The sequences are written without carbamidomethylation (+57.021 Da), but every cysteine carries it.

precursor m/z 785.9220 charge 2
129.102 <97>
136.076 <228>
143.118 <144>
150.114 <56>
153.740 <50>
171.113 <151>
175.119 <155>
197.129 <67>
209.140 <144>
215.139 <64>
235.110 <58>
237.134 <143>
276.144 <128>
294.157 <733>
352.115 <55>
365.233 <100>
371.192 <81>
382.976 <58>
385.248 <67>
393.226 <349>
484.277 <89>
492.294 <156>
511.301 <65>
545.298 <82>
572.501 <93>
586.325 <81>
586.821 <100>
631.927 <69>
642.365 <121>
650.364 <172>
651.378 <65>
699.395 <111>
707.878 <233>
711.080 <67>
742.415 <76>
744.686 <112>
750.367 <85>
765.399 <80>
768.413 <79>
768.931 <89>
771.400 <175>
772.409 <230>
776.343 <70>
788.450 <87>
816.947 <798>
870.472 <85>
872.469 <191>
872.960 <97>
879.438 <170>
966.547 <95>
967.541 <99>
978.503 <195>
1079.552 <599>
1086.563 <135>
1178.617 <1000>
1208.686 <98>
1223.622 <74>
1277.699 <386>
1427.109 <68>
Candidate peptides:
  GVHVVTVNDYLAQR (confidence 99%)
Modified residues: none
Elemental formula: C69H111N21O21
Calculated mass: 1569.8263 Da
Error: +2.0 ppm
Matched intensity: 54%
Backbone bonds with an ion: 9 of 13
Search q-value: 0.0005
Neutral mass: 1569.829 Da
Residues the ladder does not order: G1-V2, Y10-Q13
Peak assignments: 175.119 y1, 650.364 y5, 765.399 y6, 879.438 y7, 978.503 y8, 1079.552 y9, 1178.617 y10, 1277.699 y11, 707.878 y12++, 294.157 b3, 393.226 b4, 492.294 b5, 276.144 b3-H2O, 788.450 b8-H2O, 129.102 a2, 365.233 a4, 209.140 internal VH-CO, 237.134 internal VH, 136.076 imm(Y)

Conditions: The peptides result from digestion with trypsin. Spectra were acquired by HCD fragmentation; the instrument was LTQ Orbitrap Elite.